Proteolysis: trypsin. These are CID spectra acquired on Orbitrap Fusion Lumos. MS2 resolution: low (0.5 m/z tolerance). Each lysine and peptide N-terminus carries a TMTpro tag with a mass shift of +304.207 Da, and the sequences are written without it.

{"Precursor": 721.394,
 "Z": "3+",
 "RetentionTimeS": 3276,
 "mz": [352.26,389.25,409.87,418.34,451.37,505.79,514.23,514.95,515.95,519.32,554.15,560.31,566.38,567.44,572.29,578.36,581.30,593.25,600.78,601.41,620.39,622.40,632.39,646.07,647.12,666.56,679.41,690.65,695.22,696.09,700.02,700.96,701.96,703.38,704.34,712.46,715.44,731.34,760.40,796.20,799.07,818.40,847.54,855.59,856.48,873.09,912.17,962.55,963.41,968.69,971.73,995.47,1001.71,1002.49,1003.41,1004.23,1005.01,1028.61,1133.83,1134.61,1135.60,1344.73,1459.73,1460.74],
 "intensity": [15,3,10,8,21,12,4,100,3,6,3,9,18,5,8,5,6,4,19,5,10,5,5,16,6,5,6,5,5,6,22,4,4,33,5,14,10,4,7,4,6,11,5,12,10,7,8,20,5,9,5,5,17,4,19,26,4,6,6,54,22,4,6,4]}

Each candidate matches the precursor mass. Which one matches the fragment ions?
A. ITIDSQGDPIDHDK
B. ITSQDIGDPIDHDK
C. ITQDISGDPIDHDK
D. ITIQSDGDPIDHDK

Candidate D, ITIQSDGDPIDHDK.

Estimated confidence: near certain
Peak labels:
mz,ion
352.26,y3²⁺
409.87,y4²⁺
418.34,b1
451.37,y1
514.95,y6²⁺
519.32,b2
566.38,y2
567.44,y2 iso1
572.29,y7²⁺
600.78,y8²⁺
632.39,b3
703.38,y3
704.34,y3 iso1
715.44,parent-H2O³⁺
760.40,b4
799.07,b12²⁺
818.40,y4
847.54,b5
873.09,y13²⁺
962.55,b6
963.41,b6 iso1
1028.61,y6
1134.61,b8
1135.60,b8 iso1
1344.73,b10
1459.73,b11
1460.74,b11 iso1